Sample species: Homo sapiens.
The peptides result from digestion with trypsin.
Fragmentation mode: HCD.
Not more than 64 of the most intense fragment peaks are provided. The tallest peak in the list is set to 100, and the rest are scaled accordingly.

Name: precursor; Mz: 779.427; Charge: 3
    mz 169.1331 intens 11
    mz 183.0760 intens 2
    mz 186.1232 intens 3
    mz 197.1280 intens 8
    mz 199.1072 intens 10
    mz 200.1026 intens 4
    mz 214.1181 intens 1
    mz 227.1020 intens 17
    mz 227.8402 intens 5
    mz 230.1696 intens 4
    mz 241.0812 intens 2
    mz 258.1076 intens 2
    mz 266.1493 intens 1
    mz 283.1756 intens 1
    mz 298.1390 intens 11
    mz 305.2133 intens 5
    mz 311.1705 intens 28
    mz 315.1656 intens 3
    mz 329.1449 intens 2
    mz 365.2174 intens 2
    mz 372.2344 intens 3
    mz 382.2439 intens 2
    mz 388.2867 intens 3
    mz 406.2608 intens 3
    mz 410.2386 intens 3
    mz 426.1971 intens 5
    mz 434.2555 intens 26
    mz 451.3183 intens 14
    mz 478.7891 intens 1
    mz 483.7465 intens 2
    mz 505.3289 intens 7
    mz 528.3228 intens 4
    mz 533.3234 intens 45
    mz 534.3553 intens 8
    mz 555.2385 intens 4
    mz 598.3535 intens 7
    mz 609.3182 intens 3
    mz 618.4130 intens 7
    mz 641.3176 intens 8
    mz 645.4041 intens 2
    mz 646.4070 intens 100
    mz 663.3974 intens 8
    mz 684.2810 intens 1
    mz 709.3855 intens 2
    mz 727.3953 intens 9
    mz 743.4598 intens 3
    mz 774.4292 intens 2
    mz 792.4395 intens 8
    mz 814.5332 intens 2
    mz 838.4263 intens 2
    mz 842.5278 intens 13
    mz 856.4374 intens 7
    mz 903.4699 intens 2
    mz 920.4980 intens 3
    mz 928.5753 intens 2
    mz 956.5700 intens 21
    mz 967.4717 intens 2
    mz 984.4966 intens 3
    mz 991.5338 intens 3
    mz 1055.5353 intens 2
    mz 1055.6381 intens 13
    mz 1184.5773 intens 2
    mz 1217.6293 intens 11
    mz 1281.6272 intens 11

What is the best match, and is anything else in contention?
[TMTpro]-EVIPVNVPEAQEEM[Oxidation]K[TMTpro] (prob. 99%)

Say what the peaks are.
| m/z | ion |
|---|---|
| 646.4070 | b3 |
| 533.3234 | b2 |
| 311.1705 | internal-PVN |
| 434.2555 | b1 |
| 956.5700 | b6 |
| 227.1020 | internal-PE |
| 451.3183 | y1 |
| 1055.6381 | b7 |
| 842.5278 | b5 |
| 169.1331 | internal-PV-CO |
| 1217.6293 | y8-CH4SO |
| 1281.6272 | y8 |
| 298.1390 | internal-PEA |
| 199.1072 | internal-PE-CO |
| 727.3953 | y3 |
| 197.1280 | internal-PV |
| 641.3176 | y8 2+ |
| 663.3974 | y3-CH4SO |
| 534.3553 | y2-CH4SO |
| 792.4395 | y4-CH4SO |
| 598.3535 | y2 |
| 856.4374 | y4 |
| 505.3289 | a2 |
| 618.4130 | a3 |
| 426.1971 | internal-PEAQ |
| 305.2133 | intact tag |
| 555.2385 | internal-PEAQE |
| 200.1026 | internal-AQ |
| 984.4966 | y5 |
| 609.3182 | y8-CH4SO 2+ |
| 991.5338 | y6-CH4SO |
| 406.2608 | a1 |
| 410.2386 | internal-PVNV |
| 920.4980 | y5-CH4SO |
| 743.4598 | b4 |
| 186.1232 | internal-VN-CO |
| 1055.5353 | y6 |
| 928.5753 | a6 |
| 329.1449 | internal-EAQ |
| 838.4263 | y4-H2O |
| 814.5332 | a5 |
| 1184.5773 | y7 |
| 258.1076 | internal-QE |
| 967.4717 | y5-NH3 |
| 483.7465 | y5-H2O 2+ |
| 709.3855 | y3-H2O |
| 214.1181 | internal-VN |
| 684.2810 | internal-PEAQEE |

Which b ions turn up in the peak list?
b1, b2, b3, b4, b5, b6 and b7.

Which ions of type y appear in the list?
y1, y2, y3, y4, y5, y6, y7 and y8.

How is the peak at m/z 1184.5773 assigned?
The ion y7 accounts for m/z 1184.5773: the last 7 residues (EAQEEMK), charge 1+.